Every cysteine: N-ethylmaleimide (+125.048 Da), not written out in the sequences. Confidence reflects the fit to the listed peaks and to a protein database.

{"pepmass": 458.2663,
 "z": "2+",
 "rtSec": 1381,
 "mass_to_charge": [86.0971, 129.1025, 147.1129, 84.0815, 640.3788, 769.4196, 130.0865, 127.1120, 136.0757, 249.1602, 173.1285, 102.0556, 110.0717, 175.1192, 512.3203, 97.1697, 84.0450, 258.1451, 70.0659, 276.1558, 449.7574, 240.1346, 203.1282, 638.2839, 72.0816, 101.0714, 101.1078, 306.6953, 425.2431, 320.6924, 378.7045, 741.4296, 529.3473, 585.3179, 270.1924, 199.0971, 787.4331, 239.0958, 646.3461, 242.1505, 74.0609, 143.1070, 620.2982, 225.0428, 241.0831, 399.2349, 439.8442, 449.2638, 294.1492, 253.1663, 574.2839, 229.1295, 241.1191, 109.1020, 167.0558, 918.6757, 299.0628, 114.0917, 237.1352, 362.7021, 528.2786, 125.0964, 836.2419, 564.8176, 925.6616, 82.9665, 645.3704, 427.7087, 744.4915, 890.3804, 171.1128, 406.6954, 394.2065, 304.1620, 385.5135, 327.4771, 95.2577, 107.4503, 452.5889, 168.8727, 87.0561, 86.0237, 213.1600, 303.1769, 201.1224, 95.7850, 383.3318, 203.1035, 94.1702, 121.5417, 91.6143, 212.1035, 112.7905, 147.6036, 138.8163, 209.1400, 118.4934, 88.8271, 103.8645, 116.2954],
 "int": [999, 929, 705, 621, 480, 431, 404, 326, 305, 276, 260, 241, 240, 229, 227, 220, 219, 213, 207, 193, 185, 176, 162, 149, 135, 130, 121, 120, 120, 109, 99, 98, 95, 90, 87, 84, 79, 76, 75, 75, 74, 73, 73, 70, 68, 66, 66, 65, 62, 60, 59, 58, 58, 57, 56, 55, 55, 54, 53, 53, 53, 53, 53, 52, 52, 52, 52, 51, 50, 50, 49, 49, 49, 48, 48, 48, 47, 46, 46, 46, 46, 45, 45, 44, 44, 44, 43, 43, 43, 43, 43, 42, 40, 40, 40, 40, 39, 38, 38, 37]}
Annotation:
84.0450 → E-H2O immonium
84.0815 → K-NH3 immonium
86.0971 → L/I immonium
101.0714 → Q immonium
101.1078 → K immonium
102.0556 → E immonium
129.1025 → y1-H2O+
130.0865 → y1-NH3+
147.1129 → y1+
253.1663 → b2-NH3+
258.1451 → y2-H2O+
270.1924 → b2+
276.1558 → y2+
320.6924 → b5++
399.2349 → b3+
449.2638 → precursor-H2O++
449.7574 → precursor-NH3++
512.3203 → b4+
640.3788 → b5+
646.3461 → y5+
741.4296 → a6+
769.4196 → b6+
Best candidate: IRELQEK
Est. probability: 95%
Modifications: none
Precursor mass error: -0.5 ppm
Explained intensity: 51%
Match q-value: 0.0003
Source protein: Protein lava lamp (lva, Q8MSS1)
Order taken from the database: I1-R2

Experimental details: Species sampled: Drosophila melanogaster. Experimental condition: strain: S2R+; material: cells; genotype: control knockdown (lacZ dsRNA). Proteins were subjected to digestion with trypsin. Peptides were fragmented with HCD and the spectra were recorded on Q Exactive Plus.